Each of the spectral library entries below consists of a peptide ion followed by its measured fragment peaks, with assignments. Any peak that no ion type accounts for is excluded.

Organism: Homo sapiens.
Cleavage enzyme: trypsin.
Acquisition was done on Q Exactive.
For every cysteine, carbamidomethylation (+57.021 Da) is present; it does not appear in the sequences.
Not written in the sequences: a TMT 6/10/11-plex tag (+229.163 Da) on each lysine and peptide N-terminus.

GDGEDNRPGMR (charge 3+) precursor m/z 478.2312
175.119   100 (y1)
460.233   68 (y4)
230.170   63 (cleaved tag)
365.692   48 (y6++)
402.217   39 (b2)
158.092   36 (y1-NH3)
703.308   30 (b5)
112.087   27 (Imm-R-NH3)
560.287   25 (a4)
588.281   19 (b4)
459.239   18 (b3)
443.206   17 (y4-NH3)
363.181   14 (y3)
357.179   11 (y6-NH3++)
516.237   9 (y9++)
157.108   9 (y1-H2O)
287.191   9 (b1)
230.620   8 (y4++)
425.226   7 (int NRPG)
599.309   7 (y5-NH3)
346.154   6 (y3-NH3)
Probability correct: 99%

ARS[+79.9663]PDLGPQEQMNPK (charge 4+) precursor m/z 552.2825
473.327   100 (y2)
503.749   74 (b7++)
376.275   73 (y1)
230.170   56 (cleaved tag)
418.696   33 (b5++)
526.329   22 (b3-H3PO4)
616.305   21 (b9++)
237.167   20 (y2++)
454.760   17 (b7-H3PO4++)
567.316   15 (b9-H3PO4++)
587.370   13 (y3)
475.238   13 (b6++)
226.118   11 (int PQ)
312.656   11 (b3++)
369.707   8 (b5-H3PO4++)
631.837   7 (b10-H3PO4++)
695.865   6 (b11-H3PO4++)
263.668   6 (b3-H3PO4++)
494.743   5 (b7-H2O++)
738.409   5 (b5-H3PO4)
718.410   5 (y4)
680.825   5 (b10++)
409.690   4 (b5-H2O++)
908.509   4 (b7-H3PO4)
355.161   4 (int PQE)
570.342   4 (y3-NH3)
Probability correct: 99%

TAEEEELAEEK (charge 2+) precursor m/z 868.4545
230.170   100 (cleaved tag)
376.275   30 (y1)
918.421   27 (b6)
531.295   23 (b3)
331.217   21 (b1)
660.341   15 (b4)
505.317   14 (y2)
705.398   13 (y4)
402.255   11 (b2)
634.358   11 (y3)
789.381   11 (b5)
303.222   10 (a1)
761.384   10 (a5)
1031.506   9 (b7)
632.346   9 (a4)
503.300   8 (a3)
818.483   8 (y5)
1103.546   7 (b8 isotope)
890.426   6 (a6)
1102.542   6 (b8)
947.522   5 (y6)
1231.595   5 (b9)
900.413   4 (b6-H2O)
Probability correct: 99%